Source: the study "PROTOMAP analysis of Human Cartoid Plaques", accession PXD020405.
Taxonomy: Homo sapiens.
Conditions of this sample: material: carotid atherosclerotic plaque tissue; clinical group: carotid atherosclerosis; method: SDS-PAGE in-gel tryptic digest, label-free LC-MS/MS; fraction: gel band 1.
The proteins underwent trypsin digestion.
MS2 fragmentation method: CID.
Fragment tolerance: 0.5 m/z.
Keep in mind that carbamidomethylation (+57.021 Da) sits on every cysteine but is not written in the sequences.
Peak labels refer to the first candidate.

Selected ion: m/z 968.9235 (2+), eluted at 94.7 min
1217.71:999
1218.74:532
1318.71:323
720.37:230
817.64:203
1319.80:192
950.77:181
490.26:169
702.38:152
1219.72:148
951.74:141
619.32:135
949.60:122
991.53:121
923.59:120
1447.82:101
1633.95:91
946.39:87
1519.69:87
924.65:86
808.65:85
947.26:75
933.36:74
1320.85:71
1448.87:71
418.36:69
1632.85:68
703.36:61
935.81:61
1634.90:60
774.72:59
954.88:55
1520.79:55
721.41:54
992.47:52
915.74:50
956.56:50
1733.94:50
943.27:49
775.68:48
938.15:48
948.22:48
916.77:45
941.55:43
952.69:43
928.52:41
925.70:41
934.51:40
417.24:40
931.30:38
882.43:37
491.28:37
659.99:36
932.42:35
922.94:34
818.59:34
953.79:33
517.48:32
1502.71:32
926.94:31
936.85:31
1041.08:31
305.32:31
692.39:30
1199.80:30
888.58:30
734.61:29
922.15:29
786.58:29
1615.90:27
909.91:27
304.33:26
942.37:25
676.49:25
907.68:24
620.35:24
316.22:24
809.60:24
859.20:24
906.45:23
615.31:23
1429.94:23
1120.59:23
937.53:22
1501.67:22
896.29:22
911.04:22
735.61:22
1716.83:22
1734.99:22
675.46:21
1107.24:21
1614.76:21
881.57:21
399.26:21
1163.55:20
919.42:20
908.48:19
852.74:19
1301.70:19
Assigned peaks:
304.33 b2+
305.32 y3+
418.36 y4+
490.26 b3+
491.28 b3+ M+1
517.48 y5+
619.32 b4+
620.35 b4+ M+1
659.99 y12++
692.39 a5+
702.38 b5-H2O+
720.37 b5+
721.41 b5+ M+1
808.65 y14-H2O++
817.64 y14++
928.52 b7-H2O+
946.39 b7+
991.53 y9+
992.47 y9+ M+1
1120.59 y10+
1163.55 b9+
1217.71 y11+
1218.74 y11+ M+1
1301.70 y12-NH3+
1318.71 y12+
1319.80 y12+ M+1
1447.82 y13+
1448.87 y13+ M+1
1501.67 b12-H2O+
1502.71 b12-NH3+
1519.69 b12+
1520.79 b12+ M+1
1614.76 b13-H2O+
1632.85 b13+
1633.95 y14+
1634.90 y14+ M+1
1716.83 b14-NH3+
1733.94 b14+
1734.99 b14+ M+1
What it could be:
1) CE[Methyl]WETPEGCEQVLTGK (prob. 90%)
Theoretical neutral mass: 1935.8343 Da; Precursor error: -0.9 ppm; Intensity explained: 62%; Cleavages seen: 11 of 15; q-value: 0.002; Neutral mass: 1935.832 Da; Residues the ladder does not order: C1-E2, G8-C9, E10-Q11, G15-K16